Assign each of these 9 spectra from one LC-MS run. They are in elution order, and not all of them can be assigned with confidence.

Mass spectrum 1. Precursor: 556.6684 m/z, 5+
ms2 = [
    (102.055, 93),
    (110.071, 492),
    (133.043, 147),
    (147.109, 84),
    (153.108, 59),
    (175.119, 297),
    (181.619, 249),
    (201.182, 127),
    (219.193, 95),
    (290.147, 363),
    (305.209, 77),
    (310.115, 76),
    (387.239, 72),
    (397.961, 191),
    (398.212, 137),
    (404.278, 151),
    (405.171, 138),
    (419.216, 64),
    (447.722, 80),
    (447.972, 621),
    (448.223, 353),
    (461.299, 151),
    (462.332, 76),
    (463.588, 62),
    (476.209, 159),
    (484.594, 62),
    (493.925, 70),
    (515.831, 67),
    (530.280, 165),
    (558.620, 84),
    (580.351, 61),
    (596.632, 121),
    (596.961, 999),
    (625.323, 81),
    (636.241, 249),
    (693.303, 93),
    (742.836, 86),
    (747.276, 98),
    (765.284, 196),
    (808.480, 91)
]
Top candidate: [+304.2054]-VH[+57.0215]K[+304.2054]EC[+57.0215]C[+57.0215]HGDLLEC[+57.0215]ADDR - weak, 55%; or [+304.2054]-VHK[+304.2054]E[+57.0215]C[+57.0215]C[+57.0215]HGDLLEC[+57.0215]ADDR - very weak, 10%
Localization is not certain.
Labelled peaks under the best match: 102.06 (Imm-E), 110.07 (Imm-H), 133.04 (Imm-C(cam)), 175.12 (y1+), 290.15 (y2+), 310.12 (y5-NH3++), 387.24 (b4+++), 404.28 (b1+), 405.17 (y3+), 476.21 (y4+), 493.93 (b6+++), 515.83 (b3++), 558.62 (b8+++), 580.35 (b4++), 596.96 (b9+++), 636.24 (y5+), 747.28 (y6-H2O+), 765.28 (y6+)

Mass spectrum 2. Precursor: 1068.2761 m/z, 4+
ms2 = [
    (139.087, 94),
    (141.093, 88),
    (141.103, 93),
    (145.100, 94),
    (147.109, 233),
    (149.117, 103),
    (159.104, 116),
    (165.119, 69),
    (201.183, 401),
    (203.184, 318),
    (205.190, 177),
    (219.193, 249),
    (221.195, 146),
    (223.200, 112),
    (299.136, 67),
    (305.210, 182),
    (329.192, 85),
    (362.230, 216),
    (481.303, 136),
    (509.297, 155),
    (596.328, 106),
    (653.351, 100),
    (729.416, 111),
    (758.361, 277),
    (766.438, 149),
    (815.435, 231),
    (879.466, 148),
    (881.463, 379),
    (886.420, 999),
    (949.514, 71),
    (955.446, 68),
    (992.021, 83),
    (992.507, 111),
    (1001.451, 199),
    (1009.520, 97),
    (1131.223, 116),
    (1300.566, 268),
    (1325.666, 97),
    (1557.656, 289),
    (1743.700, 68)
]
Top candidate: unassigned

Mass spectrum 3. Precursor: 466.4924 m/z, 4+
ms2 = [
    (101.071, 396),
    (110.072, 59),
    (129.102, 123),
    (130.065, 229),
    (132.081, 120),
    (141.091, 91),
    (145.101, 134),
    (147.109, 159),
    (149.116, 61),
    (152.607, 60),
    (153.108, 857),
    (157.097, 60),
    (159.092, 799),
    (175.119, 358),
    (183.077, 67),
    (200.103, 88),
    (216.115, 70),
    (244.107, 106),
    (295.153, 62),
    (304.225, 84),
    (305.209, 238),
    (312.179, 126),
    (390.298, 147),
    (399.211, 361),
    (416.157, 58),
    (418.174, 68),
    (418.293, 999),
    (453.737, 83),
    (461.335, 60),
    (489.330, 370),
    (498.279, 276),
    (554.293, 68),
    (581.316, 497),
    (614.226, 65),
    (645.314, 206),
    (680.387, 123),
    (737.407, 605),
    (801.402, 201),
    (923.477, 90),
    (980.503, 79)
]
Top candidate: [+304.2054]-LAQSN[+0.9840]GWGVM[+15.9949]VSHR - strong, 85%
Error: -0.4 ppm
Labelled peaks: 101.07 (Imm-Q), 110.07 (Imm-H), 129.10 (int GV-CO), 157.10 (int GV), 159.09 (Imm-W), 175.12 (y1+), 200.10 (int AQ), 216.12 (int GW-CO), 244.11 (int GW), 295.15 (y2-NH3+), 312.18 (y2+), 390.30 (a1+), 399.21 (y3+), 416.16 (int N[+0.9840]GWG), 418.29 (b1+), 461.34 (a2+), 489.33 (b2+), 498.28 (y4+), 581.32 (y5-CH4SO+), 645.31 (y5+), 680.39 (y6-CH4SO+), 737.41 (y7-CH4SO+), 801.40 (y7+), 980.50 (y9-CH4SO+)

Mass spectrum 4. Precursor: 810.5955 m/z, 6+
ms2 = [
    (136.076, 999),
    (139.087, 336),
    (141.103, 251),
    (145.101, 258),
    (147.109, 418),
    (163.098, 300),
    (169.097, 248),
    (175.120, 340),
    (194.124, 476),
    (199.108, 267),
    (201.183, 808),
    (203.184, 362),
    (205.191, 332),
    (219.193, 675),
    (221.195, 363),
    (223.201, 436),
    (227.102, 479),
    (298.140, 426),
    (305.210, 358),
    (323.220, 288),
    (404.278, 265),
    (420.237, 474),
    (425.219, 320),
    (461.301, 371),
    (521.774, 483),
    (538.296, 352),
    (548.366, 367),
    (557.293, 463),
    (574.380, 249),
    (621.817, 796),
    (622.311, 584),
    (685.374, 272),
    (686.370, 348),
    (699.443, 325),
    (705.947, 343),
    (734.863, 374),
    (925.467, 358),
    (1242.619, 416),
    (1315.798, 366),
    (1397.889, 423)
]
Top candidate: [+304.2054]-VHVSEEGAEPEAM[+15.9949]LEVLGPK[+304.2054]PALPAGTEDTAK[+304.2054]EDAANR with an M+1 precursor - very weak, 25%; or [+304.2054]-VHVSEEGAEPEAMLEVLGP[+15.9949]K[+304.2054]PALPAGTEDTAK[+304.2054]EDAANR with an M+1 precursor - very weak, 15%; or [+304.2054]-VHVSEEGAEPEAMLEVLGPK[+304.2054]P[+15.9949]ALPAGTEDTAK[+304.2054]EDAANR with an M+1 precursor - very weak, 15%
Localization is not certain.
Labelled peaks under the best match: 175.12 (y1+), 298.14 (int AEP), 305.21 (tag ion), 404.28 (b1+), 521.77 (b7++), 557.29 (b8++), 621.82 (b9++), 734.86 (b11++), 925.47 (y15++), 1242.62 (b9+)

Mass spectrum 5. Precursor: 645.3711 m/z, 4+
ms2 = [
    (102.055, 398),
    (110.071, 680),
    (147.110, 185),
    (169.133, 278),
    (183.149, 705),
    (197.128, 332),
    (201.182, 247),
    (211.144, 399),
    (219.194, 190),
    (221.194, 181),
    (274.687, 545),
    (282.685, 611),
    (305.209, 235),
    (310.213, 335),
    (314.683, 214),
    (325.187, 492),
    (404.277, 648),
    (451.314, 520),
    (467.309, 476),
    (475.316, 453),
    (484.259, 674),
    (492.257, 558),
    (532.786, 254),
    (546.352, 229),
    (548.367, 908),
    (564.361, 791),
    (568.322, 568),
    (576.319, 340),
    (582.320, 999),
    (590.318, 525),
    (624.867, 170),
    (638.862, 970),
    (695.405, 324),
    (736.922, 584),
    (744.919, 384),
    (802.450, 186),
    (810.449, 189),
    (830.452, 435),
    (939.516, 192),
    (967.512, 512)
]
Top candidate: [+304.2054]-VAPEEHPVLLTEAPLNP[+15.9949]K[+304.2054] - weak, 45%; or [+304.2054]-VAPEEHPVLLTEAP[+15.9949]LNPK[+304.2054] - very weak, 25%
Localization is not certain.
Labelled peaks under the best match: 102.06 (Imm-E), 110.07 (Imm-H), 169.13 (int PV-CO), 183.15 (int PL-CO), 197.13 (int PV), 211.14 (int PL), 282.69 (y2++), 305.21 (tag ion), 310.21 (int PVL), 325.19 (int PLN), 404.28 (b1+), 451.31 (y1+), 475.32 (b2+), 484.26 (b6++), 532.79 (b7++), 546.35 (y2-H2O+), 564.36 (y2+), 582.32 (b8++), 638.86 (b9++), 695.41 (b10++), 736.92 (b11-H2O++), 810.45 (b12++), 830.45 (b5+), 939.52 (a6+), 967.51 (b6+)

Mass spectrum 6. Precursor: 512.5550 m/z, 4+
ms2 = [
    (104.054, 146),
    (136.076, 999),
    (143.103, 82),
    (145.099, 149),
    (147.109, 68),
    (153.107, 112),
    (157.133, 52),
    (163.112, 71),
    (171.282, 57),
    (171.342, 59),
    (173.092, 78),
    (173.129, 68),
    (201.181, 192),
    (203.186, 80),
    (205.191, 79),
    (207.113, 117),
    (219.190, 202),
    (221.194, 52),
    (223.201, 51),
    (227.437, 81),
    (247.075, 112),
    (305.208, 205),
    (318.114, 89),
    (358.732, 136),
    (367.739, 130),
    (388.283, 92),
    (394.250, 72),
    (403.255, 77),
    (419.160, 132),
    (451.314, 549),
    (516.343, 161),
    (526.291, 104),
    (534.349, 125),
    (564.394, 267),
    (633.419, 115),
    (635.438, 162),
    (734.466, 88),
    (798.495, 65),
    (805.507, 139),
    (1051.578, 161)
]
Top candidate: K[+304.2054]TVTAMDVVYALK[+304.2054] - strong, 95%; or [+304.2054]-KTVTAMDVVYALK[+304.2054] - very weak, 5%
Localization is not certain.
Error: -4.9 ppm | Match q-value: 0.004
Labelled peaks under the best match: 104.05 (Imm-M), 136.08 (Imm-Y), 173.09 (int TA), 247.08 (int MD), 305.21 (tag ion), 358.73 (b4-H2O++), 367.74 (b4++), 394.25 (b5-H2O++), 403.26 (b5++), 419.16 (int TAMD), 451.31 (y1+), 516.34 (b2-H2O+), 526.29 (b7++), 534.35 (b2+), 564.39 (y2+), 633.42 (b3+), 635.44 (y3+), 734.47 (b4+), 798.50 (y4+), 805.51 (b5+), 1051.58 (b7+)

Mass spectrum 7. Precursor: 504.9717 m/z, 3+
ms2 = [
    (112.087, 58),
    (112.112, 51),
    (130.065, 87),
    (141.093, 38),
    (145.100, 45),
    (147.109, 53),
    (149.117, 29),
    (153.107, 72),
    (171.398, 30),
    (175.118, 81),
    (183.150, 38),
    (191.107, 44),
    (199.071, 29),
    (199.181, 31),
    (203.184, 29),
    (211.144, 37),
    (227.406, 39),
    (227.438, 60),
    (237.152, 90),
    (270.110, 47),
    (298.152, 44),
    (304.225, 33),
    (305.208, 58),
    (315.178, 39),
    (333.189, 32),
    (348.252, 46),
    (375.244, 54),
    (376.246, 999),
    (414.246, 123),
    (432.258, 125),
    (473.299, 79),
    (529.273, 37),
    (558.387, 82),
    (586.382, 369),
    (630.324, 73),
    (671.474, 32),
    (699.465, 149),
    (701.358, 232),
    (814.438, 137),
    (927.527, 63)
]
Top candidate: none found

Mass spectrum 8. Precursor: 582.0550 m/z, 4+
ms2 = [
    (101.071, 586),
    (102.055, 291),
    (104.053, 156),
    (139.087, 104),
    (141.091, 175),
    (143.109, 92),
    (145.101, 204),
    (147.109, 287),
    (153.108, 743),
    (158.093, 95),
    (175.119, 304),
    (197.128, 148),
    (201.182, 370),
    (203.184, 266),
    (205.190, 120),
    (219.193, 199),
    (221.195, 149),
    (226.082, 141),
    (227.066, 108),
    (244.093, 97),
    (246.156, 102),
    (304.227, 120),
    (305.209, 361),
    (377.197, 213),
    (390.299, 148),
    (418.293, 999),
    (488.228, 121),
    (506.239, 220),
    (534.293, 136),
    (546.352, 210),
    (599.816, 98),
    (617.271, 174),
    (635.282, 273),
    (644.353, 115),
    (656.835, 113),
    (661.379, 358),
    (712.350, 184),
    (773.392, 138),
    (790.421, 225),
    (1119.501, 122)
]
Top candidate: [+304.2054]-LQDE[-18.0106]IQNMK[+304.2054]EEMAR - very weak, 25%
Labelled peaks: 101.07 (Imm-Q), 102.06 (Imm-E), 104.05 (Imm-M), 158.09 (y1-NH3+), 175.12 (y1+), 227.07 (int DE[-18.0106]), 244.09 (int QD), 246.16 (y2+), 377.20 (y3+), 390.30 (a1+), 418.29 (b1+), 488.23 (y4-H2O+), 506.24 (y4+), 534.29 (y6++), 546.35 (b2+), 599.82 (y7++), 617.27 (y5-H2O+), 635.28 (y5+), 644.35 (b3-NH3+), 656.84 (y8++), 661.38 (b3+), 712.35 (y9-NH3++)

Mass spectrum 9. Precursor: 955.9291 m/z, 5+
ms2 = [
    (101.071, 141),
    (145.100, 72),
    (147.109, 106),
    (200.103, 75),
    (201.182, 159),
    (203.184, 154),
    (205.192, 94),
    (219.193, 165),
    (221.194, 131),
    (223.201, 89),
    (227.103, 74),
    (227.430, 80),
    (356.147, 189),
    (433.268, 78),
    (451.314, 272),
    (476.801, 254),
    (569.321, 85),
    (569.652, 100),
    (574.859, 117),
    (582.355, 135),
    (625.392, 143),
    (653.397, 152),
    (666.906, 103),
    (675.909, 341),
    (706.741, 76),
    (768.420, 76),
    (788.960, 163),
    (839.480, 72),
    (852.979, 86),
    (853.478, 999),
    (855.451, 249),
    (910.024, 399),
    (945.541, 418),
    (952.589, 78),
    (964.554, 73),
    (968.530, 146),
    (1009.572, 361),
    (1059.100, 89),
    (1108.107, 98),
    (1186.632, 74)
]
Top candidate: [+304.2054]-QSK[+304.2054]PVTTPEEIAQVATISAN[+0.9840]GDK[+304.2054]EIGNIISDAMK[+304.2054] with an M+2 precursor - weak, 60%; or [+304.2054]-QSK[+304.2054]PVTTPEEIAQVATISANGDK[+304.2054]EIGN[+0.9840]IISDAMK[+304.2054] with an M+2 precursor - very weak, 30%
Labelled peaks under the best match: 101.07 (Imm-Q), 200.10 (int AQ), 227.10 (int PE), 433.27 (b1+), 451.31 (y1+), 476.80 (b3++), 574.86 (b5++), 582.36 (y2+), 625.39 (b6++), 653.40 (y3+), 666.91 (b7-H2O++), 675.91 (b7++), 768.42 (y4+), 788.96 (b9++), 853.48 (b10++), 855.45 (y5+), 910.02 (b11++), 945.54 (b12++), 952.59 (b3+), 968.53 (y6+), 1009.57 (b13++), 1059.10 (b14++), 1186.63 (y17++)

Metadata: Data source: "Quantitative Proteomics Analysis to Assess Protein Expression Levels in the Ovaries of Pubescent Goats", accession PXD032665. Origin (species): Capra hircus. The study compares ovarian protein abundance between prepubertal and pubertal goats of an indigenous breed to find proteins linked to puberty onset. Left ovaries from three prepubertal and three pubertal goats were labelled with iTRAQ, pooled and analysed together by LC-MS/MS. Ovarian proteins extracted, trypsin digested, iTRAQ labelled and pooled; Easy-nLC 1200 C18 nano-LC (60 min gradient) coupled to Orbitrap Exploris 480, nano-ESI positive, data-dependent acquisition with HCD. Protein digestion was performed with trypsin.